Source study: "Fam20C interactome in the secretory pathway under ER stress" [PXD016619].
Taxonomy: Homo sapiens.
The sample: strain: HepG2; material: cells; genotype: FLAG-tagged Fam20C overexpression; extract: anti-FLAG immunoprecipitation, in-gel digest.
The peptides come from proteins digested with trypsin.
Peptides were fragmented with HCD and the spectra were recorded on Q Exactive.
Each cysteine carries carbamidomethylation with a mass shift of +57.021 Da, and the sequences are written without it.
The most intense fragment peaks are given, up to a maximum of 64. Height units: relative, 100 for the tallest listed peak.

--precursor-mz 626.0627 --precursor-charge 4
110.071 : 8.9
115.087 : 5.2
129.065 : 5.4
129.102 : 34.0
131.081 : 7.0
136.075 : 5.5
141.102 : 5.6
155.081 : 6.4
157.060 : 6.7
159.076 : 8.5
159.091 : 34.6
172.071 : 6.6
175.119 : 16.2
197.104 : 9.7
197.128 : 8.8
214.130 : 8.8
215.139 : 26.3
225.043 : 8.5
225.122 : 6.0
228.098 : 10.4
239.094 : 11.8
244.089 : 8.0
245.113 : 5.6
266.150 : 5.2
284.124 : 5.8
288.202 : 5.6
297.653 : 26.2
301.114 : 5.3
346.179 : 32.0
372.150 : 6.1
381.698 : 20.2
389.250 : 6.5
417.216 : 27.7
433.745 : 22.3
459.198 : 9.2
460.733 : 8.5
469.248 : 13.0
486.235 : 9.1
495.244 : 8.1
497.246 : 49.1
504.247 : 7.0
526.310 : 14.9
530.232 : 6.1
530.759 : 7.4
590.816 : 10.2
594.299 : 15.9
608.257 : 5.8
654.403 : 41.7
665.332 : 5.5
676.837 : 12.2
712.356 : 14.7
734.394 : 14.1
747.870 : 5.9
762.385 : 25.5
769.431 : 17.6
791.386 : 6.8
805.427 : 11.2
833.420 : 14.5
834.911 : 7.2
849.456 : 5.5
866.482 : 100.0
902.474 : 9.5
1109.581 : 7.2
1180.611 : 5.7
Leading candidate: GRPGEPPAASSAAGDAGWPN[+0.9840]KHTLR
ID confidence: 80%
Measured neutral mass: 2500.222 Da
Peaks accounted for: 110.071: H immonium; 129.065: AG internal; 131.081: AS-CO internal; 155.081: PG internal; 159.076: AS internal; 159.091: W immonium; 175.119: y1; 197.104: b2-NH3; 197.128: TL-H2O internal; 214.130: b2; 215.139: TL internal; 266.150: PPA internal; 284.124: PGE internal; 288.202: y2; 297.653: b6^2; 301.114: GDAG internal; 346.179: b7^2; 381.698: b8^2; 389.250: y3; 417.216: b9^2; 433.745: y7^2; 460.733: b10^2; 469.248: a5; 495.244: b11-H2O^2; 497.246: b5; 504.247: b11^2; 526.310: y4; 530.759: b12-H2O^2; 590.816: y10^2; 594.299: b6; 654.403: y5; 676.837: y12^2; 712.356: y13^2; 734.394: a8; 747.870: y14^2; 762.385: b8; 769.431: y6; 791.386: y15^2; 805.427: a9; 833.420: b9; 834.911: y16^2; 849.456: y7-NH3; 866.482: y7; 1109.581: y9; 1180.611: y10